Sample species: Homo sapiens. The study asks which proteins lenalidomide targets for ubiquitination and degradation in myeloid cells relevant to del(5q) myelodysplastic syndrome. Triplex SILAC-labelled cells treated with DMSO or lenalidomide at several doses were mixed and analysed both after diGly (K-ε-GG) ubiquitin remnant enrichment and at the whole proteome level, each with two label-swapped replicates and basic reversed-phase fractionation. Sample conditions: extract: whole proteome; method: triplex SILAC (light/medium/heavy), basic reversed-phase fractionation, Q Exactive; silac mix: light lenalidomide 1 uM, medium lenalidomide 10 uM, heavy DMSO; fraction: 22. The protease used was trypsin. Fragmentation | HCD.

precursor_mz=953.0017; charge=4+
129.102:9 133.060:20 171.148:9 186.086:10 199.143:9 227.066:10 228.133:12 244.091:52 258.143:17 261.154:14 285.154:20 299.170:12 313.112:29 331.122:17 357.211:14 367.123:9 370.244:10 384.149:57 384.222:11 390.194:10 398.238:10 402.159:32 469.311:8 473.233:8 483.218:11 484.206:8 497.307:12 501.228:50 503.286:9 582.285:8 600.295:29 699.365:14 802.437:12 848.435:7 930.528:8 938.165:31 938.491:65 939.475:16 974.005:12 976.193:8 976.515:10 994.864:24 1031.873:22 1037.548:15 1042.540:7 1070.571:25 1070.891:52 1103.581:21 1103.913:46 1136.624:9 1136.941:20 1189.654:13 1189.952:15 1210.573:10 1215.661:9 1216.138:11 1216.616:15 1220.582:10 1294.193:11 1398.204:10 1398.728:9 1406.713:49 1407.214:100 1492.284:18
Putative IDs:
  DQSAVVVQGLPEGVAFKHPENYDLATLKWILENK: highly likely, 90%
Elemental formula: C174H270N44O52; Theoretical neutral mass: 3807.9836 Da; Bond coverage: 16 of 33; Order not fixed by the main ion series: D1-Q2, G9-L10, P11-V14, A15-K17, P19-L27, W29-I30, N33-K34
Explained peaks:
129.102 9 y1-H2O+
133.060 20 unassigned
171.148 9 internal VV-CO
186.086 10 internal QG
199.143 9 internal VV
227.066 10 b2-NH3+
228.133 12 internal VQ
244.091 52 b2+
258.143 17 internal SAV
261.154 14 y2+
285.154 20 internal VQG
299.170 12 internal QGL
313.112 29 b3-H2O+
331.122 17 b3+
357.211 14 internal SAVV
367.123 9 unassigned
370.244 10 unassigned
384.149 57 b4-H2O+
384.222 11 internal VVQG
390.194 10 y3+
398.238 10 internal VQGL
402.159 32 b4+
469.311 8 unassigned
473.233 8 a5+
483.218 11 b5-H2O+
484.206 8 b5-NH3+
497.307 12 unassigned
501.228 50 b5+
503.286 9 y4+
582.285 8 b6-H2O+
600.295 29 b6+
699.365 14 b7+
802.437 12 y6+
848.435 7 unassigned
930.528 8 y7+
938.165 31 y24+++
938.491 65 unassigned
939.475 16 unassigned
974.005 12 y16++
976.193 8 unassigned
976.515 10 unassigned
994.864 24 y26+++
1031.873 22 unassigned
1037.548 15 y27+++
1042.540 7 y17++
1070.571 25 y28+++
1070.891 52 unassigned
1103.581 21 y29+++
1103.913 46 y29+++ M+1
1136.624 9 y30+++
1136.941 20 unassigned
1189.654 13 unassigned
1189.952 15 unassigned
1210.573 10 unassigned
1215.661 9 y20++
1216.138 11 unassigned
1216.616 15 unassigned
1220.582 10 unassigned
1294.193 11 unassigned
1398.204 10 y24-NH3++
1398.728 9 unassigned
1406.713 49 y24++
1407.214 100 y24++ M+1
1492.284 18 unassigned